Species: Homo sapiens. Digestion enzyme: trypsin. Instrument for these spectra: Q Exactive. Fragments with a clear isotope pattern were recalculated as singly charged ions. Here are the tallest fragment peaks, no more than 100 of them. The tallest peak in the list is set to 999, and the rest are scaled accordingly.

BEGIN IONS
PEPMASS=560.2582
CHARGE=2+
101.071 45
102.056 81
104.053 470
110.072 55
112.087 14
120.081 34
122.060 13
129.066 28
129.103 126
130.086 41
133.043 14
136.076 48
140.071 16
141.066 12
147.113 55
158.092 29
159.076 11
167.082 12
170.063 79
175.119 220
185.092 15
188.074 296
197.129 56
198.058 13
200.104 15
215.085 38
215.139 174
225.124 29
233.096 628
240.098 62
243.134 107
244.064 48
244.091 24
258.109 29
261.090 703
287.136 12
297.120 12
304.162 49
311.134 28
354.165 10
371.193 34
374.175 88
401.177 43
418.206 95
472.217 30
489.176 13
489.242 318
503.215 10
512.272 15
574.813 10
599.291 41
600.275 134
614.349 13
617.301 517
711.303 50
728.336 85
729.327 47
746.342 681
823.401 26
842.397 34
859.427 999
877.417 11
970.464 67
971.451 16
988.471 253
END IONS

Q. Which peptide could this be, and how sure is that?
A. MELEQANER
Probability: 0.99

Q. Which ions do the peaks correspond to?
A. 101.071 imm Q | 102.056 imm E | 104.053 imm M | 112.087 imm R-NH3 | 158.092 y1-NH3 | 175.119 y1 | 200.104 internal QA | 215.139 internal EL-CO | 225.124 internal EL-H2O | 233.096 a2 | 240.098 internal EQ-H2O | 243.134 internal EL | 244.091 internal NE | 258.109 internal EQ | 261.090 b2 | 287.136 y2-NH3 | 304.162 y2 | 371.193 internal LEQ | 374.175 b3 | 401.177 y3-NH3 | 418.206 y3 | 472.217 y4-NH3 | 489.242 y4 | 503.215 b4 | 599.291 y5-H2O | 600.275 y5-NH3 | 617.301 y5 | 728.336 y6-H2O | 746.342 y6 | 842.397 y7-NH3 | 859.427 y7 | 970.464 y8-H2O | 971.451 y8-NH3 | 988.471 y8

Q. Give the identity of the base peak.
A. That's y7 at m/z 859.427, in other words the last 7 residues (LEQANER), charge 1+.

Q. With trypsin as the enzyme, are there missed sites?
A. No missed sites.